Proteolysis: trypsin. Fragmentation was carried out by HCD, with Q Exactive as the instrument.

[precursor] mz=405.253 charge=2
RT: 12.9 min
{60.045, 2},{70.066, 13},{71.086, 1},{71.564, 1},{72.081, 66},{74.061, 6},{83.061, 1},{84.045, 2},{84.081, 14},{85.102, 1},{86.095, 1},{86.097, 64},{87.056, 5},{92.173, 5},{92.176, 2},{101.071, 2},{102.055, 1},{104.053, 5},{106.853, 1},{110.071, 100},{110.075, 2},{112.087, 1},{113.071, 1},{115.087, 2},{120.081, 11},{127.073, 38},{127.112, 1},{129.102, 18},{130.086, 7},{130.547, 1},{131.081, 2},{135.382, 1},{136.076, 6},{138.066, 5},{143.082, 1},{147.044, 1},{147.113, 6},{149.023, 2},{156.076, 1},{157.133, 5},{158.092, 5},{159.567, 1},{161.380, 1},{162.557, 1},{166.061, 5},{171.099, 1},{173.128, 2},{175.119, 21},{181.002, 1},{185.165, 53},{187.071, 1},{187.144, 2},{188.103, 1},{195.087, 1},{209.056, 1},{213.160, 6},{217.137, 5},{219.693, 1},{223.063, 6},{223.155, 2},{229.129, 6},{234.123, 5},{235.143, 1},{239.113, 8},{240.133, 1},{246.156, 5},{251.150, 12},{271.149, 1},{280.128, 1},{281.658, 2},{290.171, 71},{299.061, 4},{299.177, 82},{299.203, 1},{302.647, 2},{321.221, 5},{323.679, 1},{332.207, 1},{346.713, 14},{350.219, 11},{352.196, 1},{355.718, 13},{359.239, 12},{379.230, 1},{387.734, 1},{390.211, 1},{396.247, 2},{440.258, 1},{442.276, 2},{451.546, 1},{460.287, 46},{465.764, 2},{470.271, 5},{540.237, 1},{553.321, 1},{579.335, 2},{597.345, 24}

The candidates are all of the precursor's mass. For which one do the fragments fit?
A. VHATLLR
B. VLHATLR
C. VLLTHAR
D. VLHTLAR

(D)

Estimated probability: 99%
Ions assigned:
- imm. V, 72.08
- imm. T, 74.06
- imm. L/I, 86.10
- imm. H, 110.07
- imm. R-NH3, 112.09
- y1-NH3, 158.09
- y1, 175.12
- a2, 185.17
- b2, 213.16
- LH-CO internal, 223.16
- y2-NH3, 229.13
- HT internal, 239.11
- y2, 246.16
- LH internal, 251.15
- y5-H2O^2, 290.17
- y5^2, 299.18
- b3-H2O, 332.21
- y6-H2O^2, 346.71
- b3, 350.22
- LHT internal, 352.20
- y6^2, 355.72
- y3, 359.24
- precursor-H2O^2, 396.25
- y4-H2O, 442.28
- y4, 460.29
- y5-H2O, 579.34
- y5, 597.35